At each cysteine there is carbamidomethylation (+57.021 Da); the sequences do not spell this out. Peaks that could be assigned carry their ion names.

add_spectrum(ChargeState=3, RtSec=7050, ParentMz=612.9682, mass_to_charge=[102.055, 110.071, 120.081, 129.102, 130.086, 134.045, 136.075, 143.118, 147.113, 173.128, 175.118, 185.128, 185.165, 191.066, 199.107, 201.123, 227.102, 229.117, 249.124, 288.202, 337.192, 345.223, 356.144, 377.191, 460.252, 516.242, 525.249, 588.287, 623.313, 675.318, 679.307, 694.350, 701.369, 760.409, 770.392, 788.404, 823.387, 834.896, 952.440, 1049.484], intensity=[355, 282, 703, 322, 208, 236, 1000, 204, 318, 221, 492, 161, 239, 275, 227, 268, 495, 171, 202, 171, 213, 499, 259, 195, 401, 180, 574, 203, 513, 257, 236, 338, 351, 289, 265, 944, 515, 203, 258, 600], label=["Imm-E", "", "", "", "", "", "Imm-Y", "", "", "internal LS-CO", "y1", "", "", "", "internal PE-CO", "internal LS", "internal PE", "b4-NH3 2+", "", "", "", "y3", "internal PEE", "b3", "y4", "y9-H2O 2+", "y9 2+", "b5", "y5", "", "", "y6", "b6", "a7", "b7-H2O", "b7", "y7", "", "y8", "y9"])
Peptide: GYRPNLSPEEAYDLGR
Chance of being right: 0.99
Calculated monoisotopic mass: 1835.8802 Da | Matched intensity: 69% | Backbone bonds with an ion: 11 of 15 | Stretches of unproven order: G1-R3, P4-N5, L14-G15

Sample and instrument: Sample origin: Homo sapiens. Recorded for this sample: material: colorectal tissue, microdissected cells (FFPE); clinical group: normal mucosa. Fragmentation = HCD.